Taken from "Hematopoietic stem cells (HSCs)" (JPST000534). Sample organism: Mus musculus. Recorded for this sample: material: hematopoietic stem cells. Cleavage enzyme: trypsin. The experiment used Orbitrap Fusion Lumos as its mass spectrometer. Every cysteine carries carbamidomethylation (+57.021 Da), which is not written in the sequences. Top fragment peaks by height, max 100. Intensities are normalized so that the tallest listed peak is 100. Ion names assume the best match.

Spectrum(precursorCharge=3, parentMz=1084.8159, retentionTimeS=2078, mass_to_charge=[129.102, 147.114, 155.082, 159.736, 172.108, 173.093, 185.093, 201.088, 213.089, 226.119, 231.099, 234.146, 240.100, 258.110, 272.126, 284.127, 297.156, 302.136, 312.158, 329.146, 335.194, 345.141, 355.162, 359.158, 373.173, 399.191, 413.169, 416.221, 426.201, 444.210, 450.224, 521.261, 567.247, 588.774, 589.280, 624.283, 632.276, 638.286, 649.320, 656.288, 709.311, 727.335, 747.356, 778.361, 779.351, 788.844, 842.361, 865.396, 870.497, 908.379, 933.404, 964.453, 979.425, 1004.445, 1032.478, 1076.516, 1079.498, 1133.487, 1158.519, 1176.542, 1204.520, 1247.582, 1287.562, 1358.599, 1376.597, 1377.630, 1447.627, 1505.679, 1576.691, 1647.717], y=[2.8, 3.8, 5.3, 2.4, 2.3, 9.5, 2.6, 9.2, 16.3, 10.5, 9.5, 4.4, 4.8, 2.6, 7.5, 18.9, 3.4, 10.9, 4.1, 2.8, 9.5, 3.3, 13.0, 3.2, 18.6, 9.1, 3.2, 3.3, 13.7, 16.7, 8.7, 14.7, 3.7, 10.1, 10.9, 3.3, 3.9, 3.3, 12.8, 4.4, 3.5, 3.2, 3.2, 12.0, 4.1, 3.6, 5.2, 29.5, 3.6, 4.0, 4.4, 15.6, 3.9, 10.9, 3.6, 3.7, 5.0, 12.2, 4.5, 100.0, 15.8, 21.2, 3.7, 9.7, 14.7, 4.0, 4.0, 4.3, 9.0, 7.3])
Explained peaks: 129.102 [y1-H2O], 147.114 [y1], 155.082 [b2-H2O], 173.093 [b2], 185.093 [int(PD-CO)], 201.088 [int(EA)], 213.089 [int(PD)], 226.119 [int(PQ)], 231.099 [int(TE)], 234.146 [y2], 240.100 [int(EQ-H2O)], 258.110 [int(EQ)], 272.126 [int(EAA)], 284.127 [b3-H2O], 297.156 [int(APQ)], 302.136 [b3], 312.158 [int(PDV)], 329.146 [int(EQA)], 335.194 [y3], 345.141 [int(SEQ)], 355.162 [b4-H2O], 359.158 [int(TEQ)], 373.173 [b4], 399.191 [int(PDVS)], 426.201 [b5-H2O], 444.210 [b5], 450.224 [y4], 521.261 [y5], 588.774 [y11++], 589.280 [int(PQPHE)], 624.283 [b13++], 649.320 [y6], 656.288 [int(PDVSEQ)], 778.361 [y7], 788.844 [b16++], 865.396 [y8], 964.453 [y9], 1032.478 [b10], 1079.498 [y10], 1158.519 [y11-H2O], 1176.542 [y11], 1247.582 [b13], 1358.599 [b14-H2O], 1376.597 [b14], 1447.627 [b15], 1576.691 [b16], 1647.717 [b17]
Match: ATEAAPQPHEASGEAEATEQAPDVSEQADTSK
Assignment confidence: very strong
Chemical formula: C132H206N38O58; Matched intensity: 82%; Bond coverage: 21 of 31; Species: Mus musculus; Order not shown by the fragments: A1-T2, P6-E10, A11-G13, T18-A21